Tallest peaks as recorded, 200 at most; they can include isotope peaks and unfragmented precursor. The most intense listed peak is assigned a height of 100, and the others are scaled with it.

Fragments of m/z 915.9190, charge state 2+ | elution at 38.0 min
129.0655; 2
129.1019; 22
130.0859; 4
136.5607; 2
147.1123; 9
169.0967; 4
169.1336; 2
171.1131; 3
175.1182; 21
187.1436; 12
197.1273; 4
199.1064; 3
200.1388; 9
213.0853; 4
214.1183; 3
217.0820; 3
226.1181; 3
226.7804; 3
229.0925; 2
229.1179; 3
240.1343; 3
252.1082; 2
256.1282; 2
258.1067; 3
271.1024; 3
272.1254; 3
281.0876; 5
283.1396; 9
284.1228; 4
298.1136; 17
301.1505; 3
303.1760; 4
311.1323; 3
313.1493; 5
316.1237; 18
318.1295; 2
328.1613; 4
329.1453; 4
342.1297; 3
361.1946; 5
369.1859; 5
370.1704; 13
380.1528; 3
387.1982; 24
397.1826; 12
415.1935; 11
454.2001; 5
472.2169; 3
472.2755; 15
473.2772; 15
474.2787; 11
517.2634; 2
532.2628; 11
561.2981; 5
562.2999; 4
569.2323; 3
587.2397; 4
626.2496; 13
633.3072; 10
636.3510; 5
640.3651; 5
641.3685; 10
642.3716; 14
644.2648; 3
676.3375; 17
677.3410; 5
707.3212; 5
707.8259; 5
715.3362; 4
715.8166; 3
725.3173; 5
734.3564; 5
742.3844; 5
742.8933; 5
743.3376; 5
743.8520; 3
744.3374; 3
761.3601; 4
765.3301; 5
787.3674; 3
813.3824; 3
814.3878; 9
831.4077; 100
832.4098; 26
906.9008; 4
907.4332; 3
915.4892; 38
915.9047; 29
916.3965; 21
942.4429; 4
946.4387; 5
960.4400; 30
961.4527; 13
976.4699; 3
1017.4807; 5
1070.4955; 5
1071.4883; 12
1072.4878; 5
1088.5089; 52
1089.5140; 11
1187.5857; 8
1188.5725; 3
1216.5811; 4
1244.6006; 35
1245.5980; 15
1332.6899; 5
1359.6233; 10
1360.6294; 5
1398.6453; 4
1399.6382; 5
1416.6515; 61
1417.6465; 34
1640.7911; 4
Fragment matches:
| m/z | ion |
|---|---|
| 175.12 | y1 |
| 361.19 | y2 |
| 532.26 | y4 |
| 633.31 | y5 |
| 734.36 | y6 |
| 831.41 | y7 |
| 960.44 | y8 |
| 1088.51 | y9 |
| 1187.59 | y10 |
| 1244.60 | y11 |
| 1359.62 | y12 |
| 1416.65 | y13 |
| 316.12 | b5 |
| 415.19 | b6 |
| 472.22 | b7 |
| 587.24 | b8 |
| 644.26 | b9 |
| 743.34 | b10 |
| 814.39 | y7-NH3 |
| 942.44 | y8-H2O |
| 1070.50 | y9-H2O |
| 1071.49 | y9-NH3 |
| 1398.65 | y13-H2O |
| 1399.64 | y13-NH3 |
| 298.11 | b5-H2O |
| 397.18 | b6-H2O |
| 454.20 | b7-H2O |
| 569.23 | b8-H2O |
| 626.25 | b9-H2O |
| 725.32 | b10-H2O |
| 387.20 | a6 |
| 715.34 | a10 |
| 906.90 | precursor-H2O++ |
| 171.11 | PT-CO internal |
| 199.11 | PT internal |
| 214.12 | GGV internal |
| 229.09 | GGGG internal |
| 258.11 | QE internal |
| 272.13 | VGD internal |
| 329.15 | GVGD internal |
| 744.34 | b10 isotope |
| 832.41 | y7 isotope |
| 1072.49 | y9-NH3 isotope |
| 1089.51 | y9 isotope |
| 1245.60 | y11 isotope |
| 1360.63 | y12 isotope |
| 1417.65 | y13 isotope |
What it could be: {"SGGGGVGDGVQEPTTGNWR": "secure"}
Precursor mass error: -3.2 ppm | Matched intensity: 59% | Cleavages seen: 13 of 18 | Source protein: Dynamin-1-like protein (DNM1L, O00429) | Neutral mass: 1829.823 Da | Order not shown by the fragments: S1-G5, G16-N17

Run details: The sample was prepared from Homo sapiens. Recorded for this sample: clinical group: rheumatoid arthritis; material: CD4+ T cells; treatment: tocilizumab; time: 4 months; method: LC-MS/MS Q Exactive. Fragmentation was carried out by HCD.